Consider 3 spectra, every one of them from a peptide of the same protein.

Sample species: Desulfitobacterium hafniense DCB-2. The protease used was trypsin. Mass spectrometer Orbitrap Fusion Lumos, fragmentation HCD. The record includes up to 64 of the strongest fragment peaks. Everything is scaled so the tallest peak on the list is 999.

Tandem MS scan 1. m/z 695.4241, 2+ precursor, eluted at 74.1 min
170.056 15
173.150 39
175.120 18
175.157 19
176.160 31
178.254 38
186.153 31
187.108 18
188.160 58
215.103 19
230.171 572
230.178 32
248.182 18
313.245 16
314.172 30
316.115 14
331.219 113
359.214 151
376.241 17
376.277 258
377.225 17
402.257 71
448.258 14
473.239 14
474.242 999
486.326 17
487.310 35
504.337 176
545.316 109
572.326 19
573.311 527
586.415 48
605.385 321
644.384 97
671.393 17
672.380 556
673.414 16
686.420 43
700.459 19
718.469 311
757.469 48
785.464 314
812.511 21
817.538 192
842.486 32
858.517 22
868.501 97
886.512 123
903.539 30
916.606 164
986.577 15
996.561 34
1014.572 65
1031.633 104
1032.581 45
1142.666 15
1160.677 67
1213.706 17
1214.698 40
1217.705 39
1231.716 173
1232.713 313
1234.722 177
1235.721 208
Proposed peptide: (+229.16)-EDVVLTQK(+229.16) (very strong)
Assigned peaks: 187.11 int. DV-CO, 215.10 int. DV, 230.17 whole tag, 314.17 int. DVV, 331.22 a(1), 359.21 b(1), 376.28 y(1), 474.24 b(2), 486.33 y(2)-H2O, 487.31 y(2)-NH3, 504.34 y(2), 545.32 a(3), 573.31 b(3), 605.39 y(3), 644.38 a(4), 672.38 b(4), 686.42 precursor-H2O²⁺, 700.46 y(4)-H2O, 718.47 y(4), 757.47 a(5), 785.46 b(5), 817.54 y(5), 858.52 a(6), 868.50 b(6)-H2O, 886.51 b(6), 916.61 y(6), 986.58 a(7), 996.56 b(7)-H2O, 1014.57 b(7), 1031.63 y(7)

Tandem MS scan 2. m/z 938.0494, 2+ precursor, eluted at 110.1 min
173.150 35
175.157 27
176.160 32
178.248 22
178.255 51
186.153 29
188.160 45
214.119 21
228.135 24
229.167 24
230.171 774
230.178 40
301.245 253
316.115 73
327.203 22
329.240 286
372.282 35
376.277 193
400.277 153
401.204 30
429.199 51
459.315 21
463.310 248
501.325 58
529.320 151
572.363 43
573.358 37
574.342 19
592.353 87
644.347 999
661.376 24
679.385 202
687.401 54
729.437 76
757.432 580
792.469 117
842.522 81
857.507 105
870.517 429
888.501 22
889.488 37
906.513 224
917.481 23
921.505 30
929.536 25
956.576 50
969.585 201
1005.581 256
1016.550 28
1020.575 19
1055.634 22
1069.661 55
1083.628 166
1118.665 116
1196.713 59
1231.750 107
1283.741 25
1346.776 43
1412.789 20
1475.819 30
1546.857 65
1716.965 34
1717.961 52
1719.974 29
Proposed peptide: (+229.16)-VAEDLIVNLSESK(+229.16) (very strong)
Assigned peaks: 214.12 int. VN, 228.14 int. NL, 230.17 whole tag, 301.25 a(1), 316.12 int. AED, 327.20 int. IVN, 329.24 b(1), 372.28 a(2), 376.28 y(1), 400.28 b(2), 429.20 int. AEDL, 463.31 y(2), 501.33 a(3), 529.32 b(3), 574.34 y(3)-H2O, 592.35 y(3), 644.35 b(4), 661.38 y(4)-H2O, 679.39 y(4), 729.44 a(5), 757.43 b(5), 792.47 y(5), 842.52 a(6), 870.52 b(6), 888.50 y(6)-H2O, 889.49 y(6)-NH3, 906.51 y(6), 929.54 precursor-NH3²⁺, 969.59 b(7), 1005.58 y(7), 1055.63 a(8), 1083.63 b(8), 1118.67 y(8), 1196.71 b(9), 1231.75 y(9), 1283.74 b(10), 1346.78 y(10), 1412.79 b(11), 1475.82 y(11), 1546.86 y(12)

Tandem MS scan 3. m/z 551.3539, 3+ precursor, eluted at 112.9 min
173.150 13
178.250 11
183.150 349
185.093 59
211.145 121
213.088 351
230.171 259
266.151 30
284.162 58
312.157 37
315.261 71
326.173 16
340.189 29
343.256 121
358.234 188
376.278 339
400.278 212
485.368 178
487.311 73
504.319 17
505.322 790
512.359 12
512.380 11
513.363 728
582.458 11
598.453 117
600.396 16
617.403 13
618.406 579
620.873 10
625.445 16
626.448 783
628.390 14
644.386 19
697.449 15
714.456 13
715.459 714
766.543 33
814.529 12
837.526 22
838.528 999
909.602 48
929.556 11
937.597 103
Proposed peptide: (+229.16)-IGLLPDVPLEK(+229.16) (very strong)
Assigned peaks: 183.15 int. LP-CO, 185.09 int. PD-CO, 211.15 int. LP, 213.09 int. PD, 230.17 whole tag, 312.16 int. PDV, 315.26 a(1), 326.17 int. LPD, 340.19 int. PLE, 343.26 b(1), 358.23 y(4)²⁺, 376.28 y(1), 400.28 b(2), 485.37 a(3), 487.31 y(2)-H2O, 505.32 y(2), 513.36 b(3), 598.45 a(4), 600.40 y(3)-H2O, 618.41 y(3), 626.45 b(4), 697.45 y(4)-H2O, 715.46 y(4), 814.53 y(5), 838.53 b(6), 909.60 a(7), 929.56 y(6), 937.60 b(7)

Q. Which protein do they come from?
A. Ferredoxin (Dhaf_3310, B8G2H8).

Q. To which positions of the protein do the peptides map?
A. VAEDLIVNLSESK (81-93), EDVVLTQK (485-492), IGLLPDVPLEK (543-553).

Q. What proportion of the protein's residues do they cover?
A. The protein has 608 residues and they cover 32 of them (5%).